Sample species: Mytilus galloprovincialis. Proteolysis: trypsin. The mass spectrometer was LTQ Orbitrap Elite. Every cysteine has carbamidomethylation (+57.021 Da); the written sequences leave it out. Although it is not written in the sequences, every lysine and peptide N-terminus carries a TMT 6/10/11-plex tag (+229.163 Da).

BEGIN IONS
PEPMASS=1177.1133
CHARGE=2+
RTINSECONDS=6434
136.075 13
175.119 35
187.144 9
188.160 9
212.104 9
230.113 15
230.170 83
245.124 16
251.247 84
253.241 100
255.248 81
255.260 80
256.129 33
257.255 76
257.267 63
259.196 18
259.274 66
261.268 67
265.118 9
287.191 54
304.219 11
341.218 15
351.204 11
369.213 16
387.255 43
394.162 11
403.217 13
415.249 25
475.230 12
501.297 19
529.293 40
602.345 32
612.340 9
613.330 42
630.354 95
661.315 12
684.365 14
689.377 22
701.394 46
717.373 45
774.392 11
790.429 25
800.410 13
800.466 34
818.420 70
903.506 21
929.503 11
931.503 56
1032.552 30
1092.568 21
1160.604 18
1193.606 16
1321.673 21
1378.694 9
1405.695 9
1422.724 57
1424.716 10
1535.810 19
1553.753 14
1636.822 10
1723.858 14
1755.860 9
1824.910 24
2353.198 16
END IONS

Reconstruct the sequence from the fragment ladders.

Precursor m/z 1177.1133 at 2+ works out to 2352.212 Da neutral mass.

y series (read from the C-terminus; start 19.018, water plus a proton):
y1 175.119: +156.101 = R
y ion 630.354: +455.235 = residues left unassigned
y ion 701.394: +71.040 = A
y ion 800.466: +99.072 = V
y ion 929.503: +129.037 = E
y ion 1092.568: +163.065 = Y
y ion 1193.606: +101.038 = T
y ion 1321.673: +128.067 = Q
y ion 1422.724: +101.051 = T
y ion 1535.810: +113.086 = L/I
Remainder from the last y ion to MH+: 817.41 = residues left unassigned

Starting from a proton (1.007), the b series reads from the N-terminus:
b1 287.191: +286.184 = G with the terminal +229.16
b2 415.249: +128.058 = Q
b3 529.293: +114.044 = N
b5 717.373: +188.080 = tentatively G + M, or S + T, order unknown
b6 818.420: +101.047 = T
b7 931.503: +113.083 = L/I
b8 1032.552: +101.049 = T
b9 1160.604: +128.052 = Q
b11 1424.716: +264.112 = tentatively T + Y, order unknown
b12 1553.753: +129.037 = E
b14 1723.858: +170.105 = tentatively A + V, or G + L/I, order unknown

So far the sequence reads GQN<188.080>TLTQTYEVA<455.235>R, with masses in place of the unread parts. I and L are not distinguished.

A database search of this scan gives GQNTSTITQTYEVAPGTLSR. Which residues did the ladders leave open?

188.080 = TS (calculated 188.080)
455.235 = PGTLS (calculated 455.238)
The peptide's calculated mass is 2352.212 Da.

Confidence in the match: 99%
Fragment matches:
y1+	175.119
y6+	630.354
y7+	701.394
y8+	800.466
y9+	929.503
y10+	1092.568
y11+	1193.606
y12+	1321.673
y13+	1422.724
y14+	1535.810
y17+	1824.910
b1+	287.191
b2+	415.249
b3+	529.293
b5+	717.373
b6+	818.420
b7+	931.503
b8+	1032.552
b9+	1160.604
b11+	1424.716
b12+	1553.753
b14+	1723.858
y2-NH3+	245.124
y6-NH3+	613.330
y7-NH3+	684.365
y13-NH3+	1405.695
b6-H2O+	800.410
a1+	259.196
a2+	387.255
a3+	501.297
a5+	689.377
a6+	790.429
a7+	903.506
int. TQ-H2O	212.104
int. TQ	230.113
int. PGT	256.129
int. TY	265.118
int. PGTL	369.213
int. TYE	394.162
int. TSTI	403.217
imm Y	136.075
tag ion	230.170